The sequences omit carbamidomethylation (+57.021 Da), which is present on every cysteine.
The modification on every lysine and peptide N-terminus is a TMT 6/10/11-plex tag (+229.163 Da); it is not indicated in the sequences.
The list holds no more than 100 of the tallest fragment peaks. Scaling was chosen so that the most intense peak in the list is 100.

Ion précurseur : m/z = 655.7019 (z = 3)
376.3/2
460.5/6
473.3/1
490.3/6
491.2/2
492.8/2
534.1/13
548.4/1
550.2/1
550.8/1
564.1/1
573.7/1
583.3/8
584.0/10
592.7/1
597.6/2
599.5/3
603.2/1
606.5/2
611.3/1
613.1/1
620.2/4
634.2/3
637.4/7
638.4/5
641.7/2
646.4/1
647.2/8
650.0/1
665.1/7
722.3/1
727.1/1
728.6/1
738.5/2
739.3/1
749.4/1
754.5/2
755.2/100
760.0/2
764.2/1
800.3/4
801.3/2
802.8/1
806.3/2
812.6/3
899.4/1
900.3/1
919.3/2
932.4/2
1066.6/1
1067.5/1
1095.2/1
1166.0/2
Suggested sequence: YGEQVLFVYFNK (90%)
Formula: C90[13C]8H143N17[15N]2O23
Calculated monoisotopic mass: 1964.0813 Da
Error: +1.3 ppm
Cleavages seen: 6 of 11
Source protein: Sideroflexin-2 (Sfxn2, Q925N2)
Protein positions: 309-320
Organism: Mus musculus
Observed mass: 1964.084 Da
Order not fixed by the main ion series: Y1-L6
Interpreted peaks:
534.1 b7^2+
583.3 b8^2+
637.4 y3
665.1 b9^2+
460.5 b6^2+
490.3 y2
620.2 y3-NH3
800.3 y4
376.3 y1
738.5 b10^2+
491.2 y2 isotope

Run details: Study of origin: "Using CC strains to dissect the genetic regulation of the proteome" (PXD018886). The sample material stems from Mus musculus. Peptides were generated by digestion with trypsin. Setup: Orbitrap Fusion Lumos, CID. Fragment m/z values are accurate only to about 0.5.